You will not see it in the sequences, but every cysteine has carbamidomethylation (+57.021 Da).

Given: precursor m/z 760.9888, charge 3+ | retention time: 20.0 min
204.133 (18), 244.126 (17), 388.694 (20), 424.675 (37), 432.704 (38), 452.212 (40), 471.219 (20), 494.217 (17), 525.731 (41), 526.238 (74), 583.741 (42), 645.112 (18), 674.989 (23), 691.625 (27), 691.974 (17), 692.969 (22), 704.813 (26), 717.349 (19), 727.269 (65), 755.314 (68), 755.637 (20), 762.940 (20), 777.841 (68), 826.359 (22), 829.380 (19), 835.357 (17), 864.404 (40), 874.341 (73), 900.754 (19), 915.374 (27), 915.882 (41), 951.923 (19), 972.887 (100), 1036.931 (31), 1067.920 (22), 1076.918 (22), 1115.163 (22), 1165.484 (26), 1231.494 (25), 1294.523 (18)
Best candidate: (pyro)-QPKDCDFLEDGEERNCTGK
Confidence: near certain
Error: +1.0 ppm | Bonds covered: 12 of 18 | Source protein: Neutrophilic granule protein (Ngp, O08692) | Position in protein: 83-101 | Organism: Mus musculus | Neutral mass: 2279.945 Da
Annotation: 204.133 is y2, 244.126 is int KD, 432.704 is y7^2, 452.212 is b4, 494.217 is b8^2, 525.731 is y9^2, 691.625 is y17^3, 717.349 is y6-H2O, 727.269 is b6, 755.314 is p-NH3^3, 777.841 is y13^2, 826.359 is y14-H2O^2, 835.357 is y14^2, 864.404 is y7, 874.341 is b7, 915.374 is y15^2, 915.882 is y15^2 iso1, 972.887 is y16^2, 1036.931 is y17^2, 1067.920 is b18^2, 1165.484 is y10, 1231.494 is b10, 1294.523 is y11

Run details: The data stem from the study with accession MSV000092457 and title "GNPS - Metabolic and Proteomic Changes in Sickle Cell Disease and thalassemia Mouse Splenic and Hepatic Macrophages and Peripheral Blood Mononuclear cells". The sample originates from Mus musculus. Sample conditions: material: spleen macrophages; health: beta-thalassemia; genotype: Hbbth3/+ (heterozygous beta1/beta2 globin deletion). Cleaved with trypsin. Spectra from timsTOF Pro 2.